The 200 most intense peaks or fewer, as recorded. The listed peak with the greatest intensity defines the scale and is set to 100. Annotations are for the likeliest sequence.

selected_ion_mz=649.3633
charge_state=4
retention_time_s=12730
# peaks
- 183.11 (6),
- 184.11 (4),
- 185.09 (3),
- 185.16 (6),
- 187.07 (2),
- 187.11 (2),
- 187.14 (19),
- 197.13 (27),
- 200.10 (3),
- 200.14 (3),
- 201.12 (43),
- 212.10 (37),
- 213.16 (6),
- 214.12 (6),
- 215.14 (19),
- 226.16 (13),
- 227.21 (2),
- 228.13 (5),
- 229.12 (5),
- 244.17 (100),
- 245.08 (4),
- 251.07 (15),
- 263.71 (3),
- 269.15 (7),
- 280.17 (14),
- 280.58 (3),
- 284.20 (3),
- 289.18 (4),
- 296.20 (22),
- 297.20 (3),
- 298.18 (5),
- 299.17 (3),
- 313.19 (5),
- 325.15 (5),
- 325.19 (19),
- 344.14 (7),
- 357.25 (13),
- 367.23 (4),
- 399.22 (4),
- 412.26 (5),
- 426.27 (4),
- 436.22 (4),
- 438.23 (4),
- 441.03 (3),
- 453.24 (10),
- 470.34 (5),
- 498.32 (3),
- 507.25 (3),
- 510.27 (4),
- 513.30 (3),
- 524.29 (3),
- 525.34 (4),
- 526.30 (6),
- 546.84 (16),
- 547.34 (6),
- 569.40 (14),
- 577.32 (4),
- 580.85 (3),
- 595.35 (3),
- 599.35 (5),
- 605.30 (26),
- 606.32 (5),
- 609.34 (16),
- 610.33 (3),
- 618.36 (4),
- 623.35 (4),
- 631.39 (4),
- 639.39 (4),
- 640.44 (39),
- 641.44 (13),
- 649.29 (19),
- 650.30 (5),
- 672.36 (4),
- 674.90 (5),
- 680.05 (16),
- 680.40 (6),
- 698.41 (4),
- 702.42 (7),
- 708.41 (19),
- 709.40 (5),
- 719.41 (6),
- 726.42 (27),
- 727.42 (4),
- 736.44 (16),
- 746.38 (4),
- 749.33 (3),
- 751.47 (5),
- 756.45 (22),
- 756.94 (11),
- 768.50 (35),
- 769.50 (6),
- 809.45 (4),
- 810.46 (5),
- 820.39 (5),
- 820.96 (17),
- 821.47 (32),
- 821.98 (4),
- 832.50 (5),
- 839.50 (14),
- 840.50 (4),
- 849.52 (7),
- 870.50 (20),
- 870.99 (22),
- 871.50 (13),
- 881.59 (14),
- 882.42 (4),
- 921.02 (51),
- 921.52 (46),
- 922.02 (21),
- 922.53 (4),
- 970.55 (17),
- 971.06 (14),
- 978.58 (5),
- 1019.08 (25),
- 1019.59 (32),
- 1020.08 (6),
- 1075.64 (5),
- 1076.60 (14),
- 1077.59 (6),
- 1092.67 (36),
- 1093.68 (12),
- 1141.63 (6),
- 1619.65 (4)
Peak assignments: 631.39 is y5; 702.42 is y6; 978.58 is y8; 618.36 is y10²⁺; 674.90 is y11²⁺; 756.45 is y12²⁺; 820.96 is y13²⁺; 870.50 is y14²⁺; 921.02 is y15²⁺; 970.55 is y16²⁺; 1019.08 is y17²⁺; 1076.60 is y18²⁺; 215.14 is b2; 197.13 is b2-H2O; 296.20 is b3-H2O; 187.14 is a2; 280.17 is int(PVT-H2O); 298.18 is int(PVT); 921.52 is y15²⁺ M+1; 922.02 is y15²⁺ M+2; 922.53 is y15²⁺ M+3
Proposed sequence: LTVEDPVTVEYITRYIASLKQR
Chance of being right: 99%
PTMs: none | Molecular formula: C117H192N30O36 | Calculated mass: 2593.4116 Da | Matched intensity: 27% | Bond coverage: 13 of 21 | From protein: Proteasome subunit alpha type-7 (PSMA7, O14818) | Protein's organism: Homo sapiens | Neutral mass: 2593.424 Da

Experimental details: Taxonomy: Homo sapiens. Conditions of this sample: material: colon mucosa biopsy (sigmoid); clinical group: ulcerative colitis (non-inflamed tissue); method: nanoLC C18, Q Exactive Plus, positive DDA, label-free. Cleavage enzyme: trypsin. Note that fragmentation was by HCD.